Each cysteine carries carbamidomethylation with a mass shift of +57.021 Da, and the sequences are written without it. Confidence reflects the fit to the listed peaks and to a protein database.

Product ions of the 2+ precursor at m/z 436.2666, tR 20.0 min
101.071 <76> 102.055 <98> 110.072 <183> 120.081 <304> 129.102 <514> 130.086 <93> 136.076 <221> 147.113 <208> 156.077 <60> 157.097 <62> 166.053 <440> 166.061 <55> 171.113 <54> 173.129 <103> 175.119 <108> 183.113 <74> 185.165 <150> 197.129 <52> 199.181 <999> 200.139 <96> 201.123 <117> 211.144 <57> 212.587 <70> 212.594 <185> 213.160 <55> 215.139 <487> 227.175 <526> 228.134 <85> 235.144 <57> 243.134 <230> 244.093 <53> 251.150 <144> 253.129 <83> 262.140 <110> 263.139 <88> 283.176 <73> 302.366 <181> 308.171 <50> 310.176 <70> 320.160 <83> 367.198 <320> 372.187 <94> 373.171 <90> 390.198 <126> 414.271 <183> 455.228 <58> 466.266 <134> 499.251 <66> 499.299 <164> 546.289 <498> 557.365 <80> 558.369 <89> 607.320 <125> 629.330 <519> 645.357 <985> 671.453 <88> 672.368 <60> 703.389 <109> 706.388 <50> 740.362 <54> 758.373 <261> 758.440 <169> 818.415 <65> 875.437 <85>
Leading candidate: LLVGVQDK
Posterior probability: 0.99
Other contenders: -
PTMs: none
Error: +1.4 ppm
Matched intensity: 40%
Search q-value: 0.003
Protein: Phosphate acyltransferase (plsX, Q5ZVP8)
Location: 37-44
Species: Legionella pneumophila
Observed mass: 870.519 Da
Specificity: one end was not made by the enzyme
Labelled peaks: Q immonium 101.071; y1-H2O 129.102; y1-NH3 130.086; y1 147.113; a2 199.181; b2 227.175; y2 262.140; y3-H2O 372.187; y3-NH3 373.171; y3 390.198; y5 546.289; y6 645.357; y7 758.440

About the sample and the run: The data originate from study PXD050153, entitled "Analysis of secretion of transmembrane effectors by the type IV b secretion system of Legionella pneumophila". The analysed material came from Legionella pneumophila. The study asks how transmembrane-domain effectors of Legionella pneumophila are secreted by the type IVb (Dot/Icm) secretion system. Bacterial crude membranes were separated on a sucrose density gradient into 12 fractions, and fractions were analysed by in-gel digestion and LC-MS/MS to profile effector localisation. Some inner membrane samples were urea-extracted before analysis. The proteins had been digested by trypsin. Run on Q Exactive, fragmented with HCD.